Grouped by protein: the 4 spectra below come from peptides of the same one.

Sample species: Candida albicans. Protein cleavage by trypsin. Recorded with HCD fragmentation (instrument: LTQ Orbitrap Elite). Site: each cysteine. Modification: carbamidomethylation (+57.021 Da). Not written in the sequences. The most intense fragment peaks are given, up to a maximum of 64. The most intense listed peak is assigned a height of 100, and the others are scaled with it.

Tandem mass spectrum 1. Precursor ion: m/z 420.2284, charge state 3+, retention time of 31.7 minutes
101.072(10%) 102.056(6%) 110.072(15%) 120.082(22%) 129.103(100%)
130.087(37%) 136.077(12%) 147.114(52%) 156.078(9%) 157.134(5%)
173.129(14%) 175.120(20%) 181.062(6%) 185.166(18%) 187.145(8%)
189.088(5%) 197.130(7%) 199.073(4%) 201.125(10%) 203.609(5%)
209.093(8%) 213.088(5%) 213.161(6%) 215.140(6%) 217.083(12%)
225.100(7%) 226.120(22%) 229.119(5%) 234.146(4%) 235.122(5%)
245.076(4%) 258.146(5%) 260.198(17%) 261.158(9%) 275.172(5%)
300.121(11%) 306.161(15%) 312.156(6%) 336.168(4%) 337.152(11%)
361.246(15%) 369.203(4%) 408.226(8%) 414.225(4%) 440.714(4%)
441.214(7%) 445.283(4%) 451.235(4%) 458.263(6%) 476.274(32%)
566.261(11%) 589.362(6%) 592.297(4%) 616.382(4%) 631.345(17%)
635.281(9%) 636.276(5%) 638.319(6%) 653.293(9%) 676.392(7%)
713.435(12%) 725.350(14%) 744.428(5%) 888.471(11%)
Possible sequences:
1. QNKPDSLDTLK (confidence 0.99)
Ions assigned: 129.103: y1-H2O, 147.114: y1, 130.087: y1-NH3, 476.274: y4, 226.120: b4-NH3++, 260.198: y2, 361.246: y3, 300.121: int. PDS, 566.261: b5-NH3, 888.471: y8, 101.072: a1, 653.293: b6-NH3, 225.100: b2-H2O, 676.392: y6, 589.362: y5, 458.263: y4-H2O, 440.714: b8-H2O++, 414.225: p-H2O+++, 451.235: b4-NH3

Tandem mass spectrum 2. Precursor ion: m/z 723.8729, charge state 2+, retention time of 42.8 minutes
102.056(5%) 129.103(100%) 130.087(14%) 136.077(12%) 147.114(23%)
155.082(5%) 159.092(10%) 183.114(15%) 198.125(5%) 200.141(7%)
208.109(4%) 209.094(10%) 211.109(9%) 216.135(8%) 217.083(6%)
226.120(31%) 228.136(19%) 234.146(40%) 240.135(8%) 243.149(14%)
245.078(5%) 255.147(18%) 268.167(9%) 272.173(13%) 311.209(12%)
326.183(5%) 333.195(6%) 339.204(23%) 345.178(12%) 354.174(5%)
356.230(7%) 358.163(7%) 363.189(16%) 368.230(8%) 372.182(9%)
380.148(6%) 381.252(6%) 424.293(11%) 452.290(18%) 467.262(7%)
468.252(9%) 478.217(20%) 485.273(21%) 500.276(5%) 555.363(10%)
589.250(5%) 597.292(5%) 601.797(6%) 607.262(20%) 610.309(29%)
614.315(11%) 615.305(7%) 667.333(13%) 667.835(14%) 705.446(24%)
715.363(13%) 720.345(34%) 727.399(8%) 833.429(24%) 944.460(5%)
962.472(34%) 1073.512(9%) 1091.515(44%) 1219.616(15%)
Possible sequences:
1. LNKEEILEDESK (confidence 0.99)
Ions assigned: 129.103: y1-H2O, 1091.515: y9, 234.146: y2, 720.345: y6, 962.472: y8, 610.309: y10++, 833.429: y7, 339.204: b3-NH3, 147.114: y1, 485.273: b4, 478.217: y4, 607.262: y5, 228.136: b2, 363.189: y3, 1219.616: y10, 243.149: int. NK, 130.087: y1-NH3, 667.835: y11++ isotope, 667.333: y11++, 715.363: p-NH3++, 345.178: y3-H2O, 614.315: b5, 1073.512: y9-H2O, 211.109: b2-NH3, 468.252: b4-NH3, 216.135: y2-H2O, 727.399: b6, 358.163: int. LED, 200.141: a2, 467.262: b4-H2O, 356.230: b3, 601.797: y10-NH3++, 217.083: int. ES, 102.056: E immonium, 589.250: y5-H2O, 944.460: y8-H2O, 500.276: int. KEEI, 597.292: b5-NH3, 245.078: int. ED

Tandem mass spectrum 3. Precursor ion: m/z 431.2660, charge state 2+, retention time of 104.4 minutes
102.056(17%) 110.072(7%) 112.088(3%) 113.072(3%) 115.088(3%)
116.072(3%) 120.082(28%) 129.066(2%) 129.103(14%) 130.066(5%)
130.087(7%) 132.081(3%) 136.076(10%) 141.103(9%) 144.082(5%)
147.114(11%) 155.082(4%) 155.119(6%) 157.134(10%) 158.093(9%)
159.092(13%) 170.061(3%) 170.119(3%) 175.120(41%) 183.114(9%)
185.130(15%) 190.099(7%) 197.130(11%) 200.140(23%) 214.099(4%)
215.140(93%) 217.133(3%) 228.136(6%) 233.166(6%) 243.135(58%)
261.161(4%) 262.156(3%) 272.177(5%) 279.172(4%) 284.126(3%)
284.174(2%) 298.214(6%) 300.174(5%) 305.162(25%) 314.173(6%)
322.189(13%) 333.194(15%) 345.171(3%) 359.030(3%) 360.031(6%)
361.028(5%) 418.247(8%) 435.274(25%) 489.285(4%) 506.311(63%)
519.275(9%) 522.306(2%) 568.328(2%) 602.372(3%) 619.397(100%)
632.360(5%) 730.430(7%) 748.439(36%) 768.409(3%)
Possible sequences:
1. LEIALFR (confidence 0.99)
Ions assigned: 619.397: y5, 215.140: a2, 506.311: y4, 243.135: b2, 175.120: y1, 748.439: y6, 120.082: F immonium, 305.162: y2-NH3, 435.274: y3, 102.056: E immonium, 185.130: int. IA, 322.189: y2, 157.134: int. IA-CO, 158.093: y1-NH3, 418.247: y3-NH3, 730.430: y6-H2O, 233.166: int. LF-CO, 314.173: int. EIA, 298.214: int. IAL, 489.285: y4-NH3, 261.161: int. LF, 602.372: y5-NH3, 112.088: R-NH3 immonium

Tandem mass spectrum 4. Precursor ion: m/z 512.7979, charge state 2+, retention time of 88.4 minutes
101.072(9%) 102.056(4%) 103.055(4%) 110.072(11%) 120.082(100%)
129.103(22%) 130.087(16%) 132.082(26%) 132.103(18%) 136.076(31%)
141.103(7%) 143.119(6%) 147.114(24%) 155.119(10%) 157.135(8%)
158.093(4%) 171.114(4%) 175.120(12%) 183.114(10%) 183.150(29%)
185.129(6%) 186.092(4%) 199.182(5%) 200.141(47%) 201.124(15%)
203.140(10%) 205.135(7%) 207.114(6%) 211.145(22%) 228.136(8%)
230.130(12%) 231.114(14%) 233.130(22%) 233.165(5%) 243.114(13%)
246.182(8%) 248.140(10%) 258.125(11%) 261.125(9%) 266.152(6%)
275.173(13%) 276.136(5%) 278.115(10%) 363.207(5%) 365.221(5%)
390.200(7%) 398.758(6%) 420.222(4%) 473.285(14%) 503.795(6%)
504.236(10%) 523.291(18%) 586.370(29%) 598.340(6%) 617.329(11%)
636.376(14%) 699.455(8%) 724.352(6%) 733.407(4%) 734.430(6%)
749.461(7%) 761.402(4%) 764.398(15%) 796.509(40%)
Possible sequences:
1. QFILGGYVK (confidence 0.99)
Ions assigned: 120.082: F immonium, 136.076: Y immonium, 147.114: y1, 129.103: y1-H2O, 523.291: y5, 130.087: y1-NH3, 636.376: y6, 258.125: b2-H2O, 248.140: a2, 278.115: int. GGY, 101.072: a1, 246.182: y2, 749.461: y7, 598.340: b6-H2O, 503.795: p-H2O++, 276.136: b2, 761.402: b7-H2O
Probably co-isolated: NIPIIGIGAR (2+, m/z 512.32): 175.120: y1, 228.136: b2, 473.285: y5, 586.370: y6, 699.455: y7, 796.509: y8

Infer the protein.
Small ribosomal subunit protein uS4m (CAALFM_CR04140WA, Q5A6Q6).

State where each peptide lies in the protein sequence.
LEIALFR (106-112), QFILGGYVK (124-132), QNKPDSLDTLK (202-212), LNKEEILEDESK (363-374).

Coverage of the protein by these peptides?
Coverage: 39 of 461 residues, 8%.